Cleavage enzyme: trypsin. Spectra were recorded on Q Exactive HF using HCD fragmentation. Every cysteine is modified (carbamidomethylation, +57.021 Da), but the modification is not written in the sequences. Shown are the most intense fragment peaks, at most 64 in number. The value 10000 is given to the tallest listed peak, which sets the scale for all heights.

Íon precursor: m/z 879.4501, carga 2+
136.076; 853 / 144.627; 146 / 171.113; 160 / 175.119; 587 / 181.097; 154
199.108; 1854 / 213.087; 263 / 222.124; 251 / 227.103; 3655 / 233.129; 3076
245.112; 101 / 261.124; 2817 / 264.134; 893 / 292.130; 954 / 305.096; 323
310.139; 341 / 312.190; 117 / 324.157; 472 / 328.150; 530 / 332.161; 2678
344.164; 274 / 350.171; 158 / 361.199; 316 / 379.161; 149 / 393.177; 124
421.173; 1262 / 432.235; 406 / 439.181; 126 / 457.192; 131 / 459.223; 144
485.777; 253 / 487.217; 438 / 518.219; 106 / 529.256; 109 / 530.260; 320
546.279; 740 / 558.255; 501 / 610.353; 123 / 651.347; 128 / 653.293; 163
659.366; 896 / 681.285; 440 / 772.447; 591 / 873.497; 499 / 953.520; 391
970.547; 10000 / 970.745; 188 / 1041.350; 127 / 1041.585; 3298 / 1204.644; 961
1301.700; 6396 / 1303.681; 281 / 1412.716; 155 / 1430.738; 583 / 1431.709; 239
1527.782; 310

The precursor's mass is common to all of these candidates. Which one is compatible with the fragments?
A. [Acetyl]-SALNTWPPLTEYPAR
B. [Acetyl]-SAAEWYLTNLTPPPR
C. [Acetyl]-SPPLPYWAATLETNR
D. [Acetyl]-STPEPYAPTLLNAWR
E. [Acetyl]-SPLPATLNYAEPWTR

Result: D, [Acetyl]-STPEPYAPTLLNAWR.

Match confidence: 0.99
Matched peaks: immonium Y 136.076 | internal TP-CO 171.113 | y1+ 175.119 | internal TP-H2O 181.097 | internal TP 199.108 | b2-H2O+ 213.087 | internal PE 227.103 | internal PY-CO 233.129 | internal PY 261.124 | b3-H2O+ 310.139 | internal PTL 312.190 | internal PEP 324.157 | b3+ 328.150 | internal PYA 332.161 | y2+ 361.199 | y3+ 432.235 | b4-H2O+ 439.181 | b4+ 457.192 | y8++ 485.777 | internal PEPY 487.217 | y4-NH3+ 529.256 | internal PYAPT 530.260 | y4+ 546.279 | internal PEPYA 558.255 | internal PTLLNA 610.353 | y11++ 651.347 | y5+ 659.366 | y6+ 772.447 | y7+ 873.497 | y8-NH3+ 953.520 | y8+ 970.547 | y9+ 1041.585 | y10+ 1204.644 | y11+ 1301.700 | y12-H2O+ 1412.716 | y12+ 1430.738 | y13+ 1527.782